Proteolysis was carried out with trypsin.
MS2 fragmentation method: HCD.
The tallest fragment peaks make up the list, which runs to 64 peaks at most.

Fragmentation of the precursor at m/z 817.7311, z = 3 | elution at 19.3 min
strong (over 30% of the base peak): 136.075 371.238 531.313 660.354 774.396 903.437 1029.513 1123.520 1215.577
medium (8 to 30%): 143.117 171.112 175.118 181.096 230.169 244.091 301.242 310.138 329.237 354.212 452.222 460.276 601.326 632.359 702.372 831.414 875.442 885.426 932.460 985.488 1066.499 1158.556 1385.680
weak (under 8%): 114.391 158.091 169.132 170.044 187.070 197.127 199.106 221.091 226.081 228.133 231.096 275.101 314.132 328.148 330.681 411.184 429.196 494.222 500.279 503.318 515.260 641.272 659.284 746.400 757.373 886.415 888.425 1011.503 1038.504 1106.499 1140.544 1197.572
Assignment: [TMT6plex]-VMAENEYGIGEPTETTEPVR
Probability: 99%
Calculated mass: 2450.1838 Da | Precursor error: -5.0 ppm | Bonds covered: 18 of 19 | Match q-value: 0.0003 | Observed mass: 2450.171 Da
Peak labels:
y1 175.118
y3 371.238
y4 500.279
y5 601.326
y6 702.372
y7 831.414
y8 932.460
y9 1029.513
y9²⁺ 515.260
y10 1158.556
y11 1215.577
y13 1385.680
b1 329.237
b2 460.276
b3 531.313
b4 660.354
b5 774.396
b6 903.437
b7 1066.499
b8 1123.520
y1-NH3 158.091
y3-NH3 354.212
y9-H2O 1011.503
y10-H2O 1140.544
y11-H2O 1197.572
b5-NH3 757.373
b6-H2O 885.426
b6-NH3 886.415
b8-NH3 1106.499
a1 301.242
a3 503.318
a4 632.359
a5 746.400
a6 875.442
a7 1038.504
int(GI-CO) 143.117
int(PV-CO) 169.132
int(GI) 171.112
int(PT-H2O) 181.096
int(GE) 187.070
int(PV) 197.127
int(PT) 199.106
int(YG) 221.091
int(EN-H2O) 226.081
int(GIG) 228.133
int(TE) 231.096
int(EN) 244.091
int(EPT-H2O) 310.138
int(EPT) 328.148
int(PTET) 429.196
int(PTETTE) 659.284
Y immonium 136.075
tag ion 230.169